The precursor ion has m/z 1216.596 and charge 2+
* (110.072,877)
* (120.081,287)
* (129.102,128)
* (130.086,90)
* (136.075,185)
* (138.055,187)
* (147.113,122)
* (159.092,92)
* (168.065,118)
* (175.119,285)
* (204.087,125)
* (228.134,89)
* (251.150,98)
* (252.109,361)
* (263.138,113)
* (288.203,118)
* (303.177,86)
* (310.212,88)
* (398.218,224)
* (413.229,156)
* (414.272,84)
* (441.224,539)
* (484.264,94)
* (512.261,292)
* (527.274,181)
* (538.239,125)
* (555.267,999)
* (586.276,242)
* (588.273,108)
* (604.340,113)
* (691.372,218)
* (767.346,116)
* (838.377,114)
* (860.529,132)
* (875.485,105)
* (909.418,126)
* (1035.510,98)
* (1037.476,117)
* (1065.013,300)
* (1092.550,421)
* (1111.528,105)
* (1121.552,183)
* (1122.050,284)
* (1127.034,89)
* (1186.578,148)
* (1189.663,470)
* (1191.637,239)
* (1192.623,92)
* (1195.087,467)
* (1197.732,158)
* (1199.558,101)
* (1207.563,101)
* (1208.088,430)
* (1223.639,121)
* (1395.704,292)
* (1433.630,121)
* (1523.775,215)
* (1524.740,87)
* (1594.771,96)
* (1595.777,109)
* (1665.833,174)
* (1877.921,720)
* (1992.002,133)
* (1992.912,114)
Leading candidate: (carb)-FLHNPDAAQGFVGC(cam)ALSSTIQR
ID confidence: confident
Modifications: carbamylation on the N-terminus and carbamidomethylation on C14
Calculated mass: 2431.1703 Da
Cleavages seen: 14 of 21
Source protein: Methanethiol oxidase (SELENBP1, Q13228)
Stretches of unproven order: P5-D6, G10-V12, G13-C14, A15-L16, S18-I20
Fragment assignments:
* 175.119 = y1 +R
* 303.177 = y2 +Q
* 604.340 = y5 +STI
* 691.372 = y6 +S
* 875.485 = y8 +AL
* 1092.550 = y10 +GC(cam)
* 1395.704 = y13 +GFV
* 1523.775 = y14 +Q
* 1665.833 = y16 +AA
* 1877.921 = y18 +PD
* 1065.013 = y20^2 +HN
* 1121.552 = y21^2 +L
* 441.224 = b3 +(carb)-FLH
* 555.267 = b4 +N
* 767.346 = b6 +PD
* 838.377 = b7 +A
* 909.418 = b8 +A
* 1037.476 = b9 +Q
* 538.239 = b4-NH3
* 413.229 = a3
* 527.274 = a4
* 1208.088 = p-NH3^2
* 251.150 = int(LH)
* 252.109 = int(HN)
* 110.072 = Imm-H
* 120.081 = Imm-F
* 1122.050 = y21^2 iso1

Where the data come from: Biological source: Homo sapiens. Protein digestion was performed with trypsin. MS/MS fragmentation: HCD.